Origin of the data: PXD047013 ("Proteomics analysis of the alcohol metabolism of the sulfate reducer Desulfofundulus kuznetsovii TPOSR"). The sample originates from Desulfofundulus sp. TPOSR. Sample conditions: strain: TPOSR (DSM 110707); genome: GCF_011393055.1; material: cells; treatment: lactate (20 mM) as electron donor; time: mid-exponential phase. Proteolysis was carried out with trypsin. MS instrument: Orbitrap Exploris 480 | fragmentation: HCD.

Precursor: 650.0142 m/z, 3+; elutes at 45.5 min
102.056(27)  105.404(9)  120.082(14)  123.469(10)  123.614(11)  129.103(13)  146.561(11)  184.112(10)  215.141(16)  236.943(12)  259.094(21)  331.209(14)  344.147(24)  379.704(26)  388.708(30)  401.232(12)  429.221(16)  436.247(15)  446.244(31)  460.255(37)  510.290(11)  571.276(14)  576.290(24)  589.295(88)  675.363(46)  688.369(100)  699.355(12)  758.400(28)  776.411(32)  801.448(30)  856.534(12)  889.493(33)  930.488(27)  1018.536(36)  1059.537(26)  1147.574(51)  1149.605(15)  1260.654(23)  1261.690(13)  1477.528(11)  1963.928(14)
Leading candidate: RSGQFVTLEELVEEVGR
Chance of being right: 0.99
Could also be: nothing close
PTMs: none; Theoretical neutral mass: 1947.0062 Da; Error: +7.5 ppm; Matched intensity: 78%; Backbone bonds with an ion: 11 of 16; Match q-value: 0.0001; Protein: Arginine--tRNA ligase (argS, A0A1M6KBN1); Location: 390-406; Stretches of unproven order: R1-Q4, V15-R17
Fragment matches:
102.056(27) [imm(E)]  105.404(9) [?]  120.082(14) [imm(F)]  123.469(10) [?]  123.614(11) [?]  129.103(13) [?]  146.561(11) [?]  184.112(10) [?]  215.141(16) [int TL]  236.943(12) [?]  259.094(21) [int EE]  331.209(14) [y3+]  344.147(24) [?]  379.704(26) [b7-H2O++]  388.708(30) [b7++]  401.232(12) [y7++]  429.221(16) [b4+]  436.247(15) [b8-H2O++]  446.244(31) [?]  460.255(37) [y4+]  510.290(11) [?]  571.276(14) [y5-H2O+]  576.290(24) [b5+]  589.295(88) [y5+]  675.363(46) [b6+]  688.369(100) [y6+]  699.355(12) [?]  758.400(28) [b7-H2O+]  776.411(32) [b7+]  801.448(30) [y7+]  856.534(12) [?]  889.493(33) [b8+]  930.488(27) [y8+]  1018.536(36) [b9+]  1059.537(26) [y9+]  1147.574(51) [b10+]  1149.605(15) [?]  1260.654(23) [b11+]  1261.690(13) [?]  1477.528(11) [?]  1963.928(14) [?]